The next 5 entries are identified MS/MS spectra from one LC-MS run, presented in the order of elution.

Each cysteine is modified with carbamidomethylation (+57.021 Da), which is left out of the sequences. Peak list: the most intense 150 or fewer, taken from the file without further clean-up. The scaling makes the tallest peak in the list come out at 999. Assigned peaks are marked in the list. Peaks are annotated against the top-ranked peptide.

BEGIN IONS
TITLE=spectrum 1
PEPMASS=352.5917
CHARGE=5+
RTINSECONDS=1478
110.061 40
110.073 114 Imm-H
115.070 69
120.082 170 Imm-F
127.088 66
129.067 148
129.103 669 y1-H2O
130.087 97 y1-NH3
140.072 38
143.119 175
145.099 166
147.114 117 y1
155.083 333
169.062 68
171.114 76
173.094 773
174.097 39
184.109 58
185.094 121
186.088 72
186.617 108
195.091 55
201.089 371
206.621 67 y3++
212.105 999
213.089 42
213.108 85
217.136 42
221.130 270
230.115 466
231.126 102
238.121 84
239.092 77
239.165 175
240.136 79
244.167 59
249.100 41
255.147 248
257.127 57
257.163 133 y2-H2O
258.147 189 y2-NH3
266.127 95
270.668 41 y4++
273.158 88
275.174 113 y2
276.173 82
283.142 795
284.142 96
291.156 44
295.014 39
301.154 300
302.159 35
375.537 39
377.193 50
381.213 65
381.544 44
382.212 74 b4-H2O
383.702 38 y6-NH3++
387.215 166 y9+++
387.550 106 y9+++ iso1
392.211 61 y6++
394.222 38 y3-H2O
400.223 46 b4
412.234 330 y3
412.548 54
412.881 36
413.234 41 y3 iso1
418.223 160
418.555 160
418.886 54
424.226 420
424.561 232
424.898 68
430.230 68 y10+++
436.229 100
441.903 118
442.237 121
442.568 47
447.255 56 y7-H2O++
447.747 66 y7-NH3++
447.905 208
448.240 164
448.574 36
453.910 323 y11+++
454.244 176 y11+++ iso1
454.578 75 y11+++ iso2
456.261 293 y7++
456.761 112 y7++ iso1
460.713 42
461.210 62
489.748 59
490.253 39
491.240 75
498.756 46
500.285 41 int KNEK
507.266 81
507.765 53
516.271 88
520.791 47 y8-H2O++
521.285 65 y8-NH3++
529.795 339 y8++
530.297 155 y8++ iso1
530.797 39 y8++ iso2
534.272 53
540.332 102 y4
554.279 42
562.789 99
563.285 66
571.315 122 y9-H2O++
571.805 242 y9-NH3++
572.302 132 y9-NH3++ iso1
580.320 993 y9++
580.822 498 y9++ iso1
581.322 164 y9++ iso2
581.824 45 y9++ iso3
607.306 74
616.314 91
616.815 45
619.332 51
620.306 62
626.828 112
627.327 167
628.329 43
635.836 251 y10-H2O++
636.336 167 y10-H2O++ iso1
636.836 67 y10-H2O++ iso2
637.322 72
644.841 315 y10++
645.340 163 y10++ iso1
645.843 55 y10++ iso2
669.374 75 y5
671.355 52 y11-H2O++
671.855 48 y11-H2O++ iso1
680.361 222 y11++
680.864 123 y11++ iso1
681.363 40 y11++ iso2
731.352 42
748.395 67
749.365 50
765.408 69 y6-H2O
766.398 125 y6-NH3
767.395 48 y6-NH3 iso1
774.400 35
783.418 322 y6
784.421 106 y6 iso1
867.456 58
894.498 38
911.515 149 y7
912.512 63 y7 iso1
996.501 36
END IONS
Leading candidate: [+43.0058]-ATAIAETFKNEKHQK (0.99)
PTMs: carbamylation on the N-terminus | Backbone bonds with an ion: 11 of 14 | Order not shown by the fragments: A1-I4

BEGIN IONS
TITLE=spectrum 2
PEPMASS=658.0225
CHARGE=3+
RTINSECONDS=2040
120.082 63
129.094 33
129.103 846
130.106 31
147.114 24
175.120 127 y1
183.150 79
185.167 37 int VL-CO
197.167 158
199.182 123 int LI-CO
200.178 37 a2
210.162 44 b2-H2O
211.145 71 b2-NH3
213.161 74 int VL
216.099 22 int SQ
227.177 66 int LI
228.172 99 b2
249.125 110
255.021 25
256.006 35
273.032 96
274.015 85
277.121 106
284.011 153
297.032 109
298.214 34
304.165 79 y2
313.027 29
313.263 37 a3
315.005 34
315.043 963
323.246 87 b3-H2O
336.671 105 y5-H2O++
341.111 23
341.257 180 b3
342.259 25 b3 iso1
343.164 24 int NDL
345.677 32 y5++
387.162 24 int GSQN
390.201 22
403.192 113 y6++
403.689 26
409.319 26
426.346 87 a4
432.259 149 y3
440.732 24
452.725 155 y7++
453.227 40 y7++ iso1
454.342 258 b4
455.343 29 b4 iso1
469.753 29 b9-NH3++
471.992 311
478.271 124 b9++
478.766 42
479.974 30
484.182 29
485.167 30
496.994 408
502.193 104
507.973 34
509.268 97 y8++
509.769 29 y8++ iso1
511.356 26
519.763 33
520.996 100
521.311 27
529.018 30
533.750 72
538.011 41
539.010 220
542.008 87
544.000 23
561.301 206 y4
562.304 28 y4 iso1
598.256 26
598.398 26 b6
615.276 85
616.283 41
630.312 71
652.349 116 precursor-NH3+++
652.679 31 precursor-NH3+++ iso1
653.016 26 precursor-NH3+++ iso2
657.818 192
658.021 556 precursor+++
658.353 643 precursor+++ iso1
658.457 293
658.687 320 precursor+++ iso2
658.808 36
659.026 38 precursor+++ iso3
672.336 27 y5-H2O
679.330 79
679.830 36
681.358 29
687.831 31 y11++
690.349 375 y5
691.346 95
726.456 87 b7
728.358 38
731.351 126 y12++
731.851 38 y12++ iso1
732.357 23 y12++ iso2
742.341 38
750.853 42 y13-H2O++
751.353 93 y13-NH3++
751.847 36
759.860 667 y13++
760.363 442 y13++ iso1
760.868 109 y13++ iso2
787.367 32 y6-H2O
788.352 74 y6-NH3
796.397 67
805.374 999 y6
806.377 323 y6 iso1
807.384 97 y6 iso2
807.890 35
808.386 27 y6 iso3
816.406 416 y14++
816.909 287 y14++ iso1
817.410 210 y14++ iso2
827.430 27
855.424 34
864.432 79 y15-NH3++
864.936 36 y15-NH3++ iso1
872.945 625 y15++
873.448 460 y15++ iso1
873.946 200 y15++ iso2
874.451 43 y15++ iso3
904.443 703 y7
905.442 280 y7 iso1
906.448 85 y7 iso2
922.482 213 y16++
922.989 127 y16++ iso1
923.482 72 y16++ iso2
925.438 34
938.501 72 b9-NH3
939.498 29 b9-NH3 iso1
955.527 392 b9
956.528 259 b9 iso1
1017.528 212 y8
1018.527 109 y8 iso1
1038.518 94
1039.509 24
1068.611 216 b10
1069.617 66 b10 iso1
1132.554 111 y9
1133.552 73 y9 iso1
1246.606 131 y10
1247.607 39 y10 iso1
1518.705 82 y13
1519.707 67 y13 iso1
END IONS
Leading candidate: KVLIGSQNDLVDEEKER (0.99)
PTMs: none | Backbone bonds with an ion: 16 of 16 | Order not shown by the fragments: none

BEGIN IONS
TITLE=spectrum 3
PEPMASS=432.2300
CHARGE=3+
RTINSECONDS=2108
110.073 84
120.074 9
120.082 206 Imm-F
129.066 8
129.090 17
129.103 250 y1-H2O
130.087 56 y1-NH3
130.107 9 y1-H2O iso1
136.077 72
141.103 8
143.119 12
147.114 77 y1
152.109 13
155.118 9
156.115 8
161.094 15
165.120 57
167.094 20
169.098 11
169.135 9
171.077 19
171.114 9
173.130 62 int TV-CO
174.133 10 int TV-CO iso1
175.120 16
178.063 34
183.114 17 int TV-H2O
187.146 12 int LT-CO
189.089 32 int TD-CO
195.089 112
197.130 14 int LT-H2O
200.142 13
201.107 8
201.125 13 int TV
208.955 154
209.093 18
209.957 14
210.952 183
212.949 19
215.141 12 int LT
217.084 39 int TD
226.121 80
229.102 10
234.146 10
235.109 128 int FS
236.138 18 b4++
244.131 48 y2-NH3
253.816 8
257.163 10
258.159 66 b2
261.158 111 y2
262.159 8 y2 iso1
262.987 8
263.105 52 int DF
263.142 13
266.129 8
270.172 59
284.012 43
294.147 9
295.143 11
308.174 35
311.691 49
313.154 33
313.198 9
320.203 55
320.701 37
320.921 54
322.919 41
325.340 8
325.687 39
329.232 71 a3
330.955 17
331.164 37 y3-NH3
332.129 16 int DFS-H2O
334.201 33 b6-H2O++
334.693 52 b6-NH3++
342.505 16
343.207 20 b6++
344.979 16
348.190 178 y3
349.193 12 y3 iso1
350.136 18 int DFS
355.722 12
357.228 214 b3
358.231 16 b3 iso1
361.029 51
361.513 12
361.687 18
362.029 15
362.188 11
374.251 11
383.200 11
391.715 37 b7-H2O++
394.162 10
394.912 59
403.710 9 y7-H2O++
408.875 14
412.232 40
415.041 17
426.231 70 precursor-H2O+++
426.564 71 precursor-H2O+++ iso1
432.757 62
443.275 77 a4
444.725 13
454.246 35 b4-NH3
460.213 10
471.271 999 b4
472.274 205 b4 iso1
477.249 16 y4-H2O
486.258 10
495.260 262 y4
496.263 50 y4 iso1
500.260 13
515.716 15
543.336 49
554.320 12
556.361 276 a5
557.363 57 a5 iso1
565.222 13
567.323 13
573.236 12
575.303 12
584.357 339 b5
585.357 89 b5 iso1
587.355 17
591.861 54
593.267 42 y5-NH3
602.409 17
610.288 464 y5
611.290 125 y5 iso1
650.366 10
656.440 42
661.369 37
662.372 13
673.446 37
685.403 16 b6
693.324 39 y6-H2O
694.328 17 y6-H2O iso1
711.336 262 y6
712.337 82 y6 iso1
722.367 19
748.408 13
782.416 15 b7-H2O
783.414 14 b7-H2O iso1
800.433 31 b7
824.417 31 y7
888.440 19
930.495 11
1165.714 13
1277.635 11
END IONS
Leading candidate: RTVNLTDFSNK (0.90)
PTMs: none | Backbone bonds with an ion: 9 of 10 | Order not shown by the fragments: R1-T2

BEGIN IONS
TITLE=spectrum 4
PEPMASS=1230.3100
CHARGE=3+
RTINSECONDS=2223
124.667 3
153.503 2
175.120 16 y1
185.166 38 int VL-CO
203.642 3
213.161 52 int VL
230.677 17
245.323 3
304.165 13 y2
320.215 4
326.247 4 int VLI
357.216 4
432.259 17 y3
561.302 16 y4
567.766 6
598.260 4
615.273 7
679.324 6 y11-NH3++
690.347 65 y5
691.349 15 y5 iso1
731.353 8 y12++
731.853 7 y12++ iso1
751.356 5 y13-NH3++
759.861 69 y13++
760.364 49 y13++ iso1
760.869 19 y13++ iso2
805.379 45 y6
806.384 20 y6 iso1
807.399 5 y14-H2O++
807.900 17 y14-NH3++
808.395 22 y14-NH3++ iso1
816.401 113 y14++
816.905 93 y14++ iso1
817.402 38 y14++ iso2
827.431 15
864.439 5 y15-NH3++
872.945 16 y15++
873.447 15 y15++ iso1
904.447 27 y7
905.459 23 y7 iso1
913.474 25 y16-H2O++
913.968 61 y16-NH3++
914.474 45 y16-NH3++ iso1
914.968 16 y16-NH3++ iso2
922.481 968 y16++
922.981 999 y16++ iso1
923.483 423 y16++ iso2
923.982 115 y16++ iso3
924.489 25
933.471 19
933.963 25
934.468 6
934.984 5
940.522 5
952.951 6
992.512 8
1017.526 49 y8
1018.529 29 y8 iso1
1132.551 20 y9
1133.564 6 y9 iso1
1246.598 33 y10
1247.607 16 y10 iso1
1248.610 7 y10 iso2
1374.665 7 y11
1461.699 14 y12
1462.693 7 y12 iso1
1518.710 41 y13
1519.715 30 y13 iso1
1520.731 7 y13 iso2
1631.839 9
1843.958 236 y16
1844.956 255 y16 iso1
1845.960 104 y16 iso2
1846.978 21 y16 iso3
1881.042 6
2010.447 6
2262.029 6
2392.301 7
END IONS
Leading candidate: VDITKKLHPNQAGLDSKVLIGSQNDLVDEEKER (0.90)
PTMs: none | Backbone bonds with an ion: 16 of 32 | Order not shown by the fragments: V1-K17

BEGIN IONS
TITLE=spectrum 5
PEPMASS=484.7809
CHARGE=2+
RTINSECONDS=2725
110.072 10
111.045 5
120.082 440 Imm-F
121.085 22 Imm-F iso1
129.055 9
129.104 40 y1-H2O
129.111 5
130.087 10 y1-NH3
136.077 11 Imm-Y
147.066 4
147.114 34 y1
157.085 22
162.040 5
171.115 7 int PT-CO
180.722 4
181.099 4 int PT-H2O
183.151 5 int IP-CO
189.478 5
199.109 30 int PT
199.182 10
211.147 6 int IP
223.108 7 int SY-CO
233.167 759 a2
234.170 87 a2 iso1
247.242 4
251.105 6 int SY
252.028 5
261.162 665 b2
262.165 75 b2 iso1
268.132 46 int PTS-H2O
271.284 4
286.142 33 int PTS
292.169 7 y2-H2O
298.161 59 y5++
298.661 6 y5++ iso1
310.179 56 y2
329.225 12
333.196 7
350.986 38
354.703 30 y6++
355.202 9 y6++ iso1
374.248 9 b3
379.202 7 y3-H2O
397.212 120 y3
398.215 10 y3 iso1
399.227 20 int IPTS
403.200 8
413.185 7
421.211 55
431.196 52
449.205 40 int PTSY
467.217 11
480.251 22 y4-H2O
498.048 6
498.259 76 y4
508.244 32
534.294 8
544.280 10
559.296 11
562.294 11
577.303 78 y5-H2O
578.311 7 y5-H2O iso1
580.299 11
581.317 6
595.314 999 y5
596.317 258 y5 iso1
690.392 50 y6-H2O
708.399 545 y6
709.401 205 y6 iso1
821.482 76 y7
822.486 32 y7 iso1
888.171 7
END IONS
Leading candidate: FLIPTSYK (0.99)
PTMs: none | Backbone bonds with an ion: 7 of 7 | Order not shown by the fragments: none

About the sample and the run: This one is from Homo sapiens. Dissociation method: HCD.